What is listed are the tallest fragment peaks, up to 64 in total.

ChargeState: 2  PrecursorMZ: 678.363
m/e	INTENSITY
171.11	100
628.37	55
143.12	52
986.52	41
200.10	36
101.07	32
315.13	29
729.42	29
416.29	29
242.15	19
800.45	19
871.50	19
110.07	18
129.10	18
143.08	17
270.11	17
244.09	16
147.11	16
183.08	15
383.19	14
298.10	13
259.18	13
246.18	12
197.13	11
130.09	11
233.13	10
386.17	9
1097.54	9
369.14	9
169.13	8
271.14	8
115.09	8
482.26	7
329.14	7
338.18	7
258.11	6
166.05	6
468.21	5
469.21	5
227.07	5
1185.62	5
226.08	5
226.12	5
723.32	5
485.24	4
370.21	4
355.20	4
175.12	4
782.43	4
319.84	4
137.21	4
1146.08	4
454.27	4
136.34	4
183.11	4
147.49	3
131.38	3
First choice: VAAQDAATPDGLVK
Probability correct: 99%
Lower-ranked matches: none found
Matched intensity: 77%
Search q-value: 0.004
Source protein: ABC transporter substrate-binding protein (ttg2D, Q0K680)
Residues: 23-36
Organism: Cupriavidus necator
Neutral mass: 1354.711 Da
Cleavage: one end was not made by the enzyme
Order not shown by the fragments: V1-A2, P9-D10, G11-L12
Explained peaks:
101.07	imm(Q)
115.09	internal-AA-CO
129.10	y1-H2O
130.09	y1-NH3
143.08	internal-AA
143.12	a2
147.11	y1
171.11	b2
200.10	internal-AQ
242.15	b3
244.09	internal-QD
246.18	y2
258.11	internal-DAA
270.11	internal-PDG
271.14	internal-AAQ
315.13	internal-AQD
370.21	b4
383.19	internal-PDGL
386.17	internal-AAQD
416.29	y4
468.21	b5-NH3
482.26	internal-PDGLV
628.37	y6
729.42	y7
800.45	y8
871.50	y9
986.52	y10
1185.62	y12

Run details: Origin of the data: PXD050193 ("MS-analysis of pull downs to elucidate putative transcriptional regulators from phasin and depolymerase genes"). The origin of the sample is Cupriavidus necator H16. Conditions of this sample: strain: Re2058/pCB113 (derived from H16); material: promoter pull-down eluate from crude protein extract; medium: mineral salts medium with canola oil and urea; treatment: promoter DNA pull-down. The protein sample was treated with trypsin for digestion. Which instrument? Q Exactive HF. Where isotope peaks gave a fragment's charge, it was converted to its singly charged m/z.